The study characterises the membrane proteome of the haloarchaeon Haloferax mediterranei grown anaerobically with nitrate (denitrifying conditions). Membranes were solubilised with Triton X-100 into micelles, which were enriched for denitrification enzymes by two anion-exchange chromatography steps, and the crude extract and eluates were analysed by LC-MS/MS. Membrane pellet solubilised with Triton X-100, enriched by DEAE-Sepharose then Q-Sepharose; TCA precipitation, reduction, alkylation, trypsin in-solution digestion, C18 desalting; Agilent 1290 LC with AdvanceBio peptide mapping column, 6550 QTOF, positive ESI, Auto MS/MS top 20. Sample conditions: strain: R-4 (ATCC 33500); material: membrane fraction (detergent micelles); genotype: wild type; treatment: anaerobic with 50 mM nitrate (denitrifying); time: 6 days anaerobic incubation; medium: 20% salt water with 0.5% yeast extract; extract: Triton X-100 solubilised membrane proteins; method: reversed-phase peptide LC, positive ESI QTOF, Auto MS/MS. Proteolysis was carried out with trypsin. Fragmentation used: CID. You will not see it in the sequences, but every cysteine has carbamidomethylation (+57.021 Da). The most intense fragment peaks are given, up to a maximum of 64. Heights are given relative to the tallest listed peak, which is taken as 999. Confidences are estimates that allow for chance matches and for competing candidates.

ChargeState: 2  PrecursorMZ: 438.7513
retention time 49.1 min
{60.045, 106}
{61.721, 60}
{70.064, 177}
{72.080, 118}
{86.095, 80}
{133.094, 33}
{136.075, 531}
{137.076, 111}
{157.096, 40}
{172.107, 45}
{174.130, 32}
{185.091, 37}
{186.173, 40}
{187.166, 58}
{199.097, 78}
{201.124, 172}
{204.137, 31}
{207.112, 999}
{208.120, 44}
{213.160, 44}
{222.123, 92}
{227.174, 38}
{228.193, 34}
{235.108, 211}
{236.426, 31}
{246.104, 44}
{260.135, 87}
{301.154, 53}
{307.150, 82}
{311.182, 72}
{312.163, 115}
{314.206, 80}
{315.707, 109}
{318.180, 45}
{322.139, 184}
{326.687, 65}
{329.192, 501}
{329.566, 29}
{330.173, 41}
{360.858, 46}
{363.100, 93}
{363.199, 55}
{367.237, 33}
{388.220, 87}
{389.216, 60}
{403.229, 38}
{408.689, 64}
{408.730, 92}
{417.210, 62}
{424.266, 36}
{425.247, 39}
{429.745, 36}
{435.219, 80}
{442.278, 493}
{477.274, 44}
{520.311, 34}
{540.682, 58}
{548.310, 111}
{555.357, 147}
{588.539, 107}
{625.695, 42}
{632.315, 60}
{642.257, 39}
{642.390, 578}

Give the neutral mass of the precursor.
It comes to 875.488 Da, via (m/z − 1.00728) × 2.

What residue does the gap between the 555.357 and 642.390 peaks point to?
Spacing 87.033 -> serine (S), residue mass 87.032.

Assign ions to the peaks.
60.045: imm S; 70.064: imm P; 86.095: imm L/I; 136.075: imm Y; 201.124: internal SL; 207.112: a2; 227.174: internal LI; 235.108: b2; 311.182: y3-H2O; 312.163: y3-NH3; 314.206: internal SLI; 322.139: b3; 329.192: y3; 403.229: y7++; 417.210: b4-H2O; 424.266: y4-H2O; 425.247: y4-NH3; 429.745: p-H2O++; 435.219: b4; 442.278: y4; 520.311: a5; 548.310: b5; 555.357: y5; 642.390: y6

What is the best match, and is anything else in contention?
AYSLIPGR
Confidence: very strong
Lower-ranked matches: none